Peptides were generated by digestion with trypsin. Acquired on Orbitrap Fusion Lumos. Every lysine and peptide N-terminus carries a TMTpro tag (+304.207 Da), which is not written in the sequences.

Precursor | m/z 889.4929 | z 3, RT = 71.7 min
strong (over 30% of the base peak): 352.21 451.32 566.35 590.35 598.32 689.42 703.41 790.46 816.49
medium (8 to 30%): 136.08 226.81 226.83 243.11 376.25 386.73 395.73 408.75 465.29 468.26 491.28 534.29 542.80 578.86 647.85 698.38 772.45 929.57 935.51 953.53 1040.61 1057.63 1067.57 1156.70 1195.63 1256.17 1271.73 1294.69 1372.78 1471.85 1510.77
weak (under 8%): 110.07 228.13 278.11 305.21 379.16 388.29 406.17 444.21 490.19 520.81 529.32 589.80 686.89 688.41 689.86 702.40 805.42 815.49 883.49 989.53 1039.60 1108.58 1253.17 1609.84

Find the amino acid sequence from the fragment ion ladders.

Neutral mass 2665.457 Da (precursor m/z 889.4929, 3+).

From a start of water plus a proton (19.018), the y ions read from the C-terminal end:
y1 451.32: +432.30 = K(+304.21)
y2 566.35: +115.03 = D
y3 703.41: +137.06 = H
y4 816.49: +113.08 = L/I
y5 929.57: +113.08 = L/I
y6 1057.63: +128.06 = Q
y7 1156.70: +99.07 = V
y8 1271.73: +115.03 = D
y9 1372.78: +101.05 = T
y10 1471.85: +99.07 = V
Delta (MH+ - last y): 1194.61 = an unassigned stretch

b ions read from the N-terminal end; the starting point is a proton (1.007):
b1 376.25: +375.24 = A with the terminal +304.21
b2 491.28: +115.03 = D
b3 590.35: +99.07 = V
b4 689.42: +99.07 = V
b5 790.46: +101.04 = T
b6 953.53: +163.07 = Y
b7 1067.57: +114.04 = N
b8 1195.63: +128.06 = Q
b9 1294.69: +99.06 = V
b11 1510.77: +216.08 = possibly C + L/I, or D + T, or E + S
b12 1609.84: +99.07 = V

The spectrum is assigned to ADVVTYNQVTDVQILHDK, calculated mass 2665.457 Da. The ladders do not distinguish L from I.

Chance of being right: 99%
Peak labels: immonium H 110.07, immonium Y 136.08, QV internal 228.13, NQ internal 243.11, YN internal 278.11, cleaved tag 305.21, y3++ 352.21, b1 376.25, TYN internal 379.16, YNQ internal 406.17, y4++ 408.75, QVTD internal 444.21, y1 451.32, y5++ 465.29, b2 491.28, y6-NH3++ 520.81, y6++ 529.32, y2 566.35, y7++ 578.86, b3 590.35, y9++ 686.89, b4 689.42, y3 703.41, b5-H2O 772.45, b5 790.46, y4 816.49, parent-H2O+++ 883.49, y5 929.57, b6-H2O 935.51, b6 953.53, y14++ 989.53, y6-NH3 1040.61, y6 1057.63, b7 1067.57, b17++ 1108.58, y7 1156.70, b8 1195.63, y8 1271.73, b9 1294.69, y9 1372.78, y10 1471.85, b11 1510.77, b12 1609.84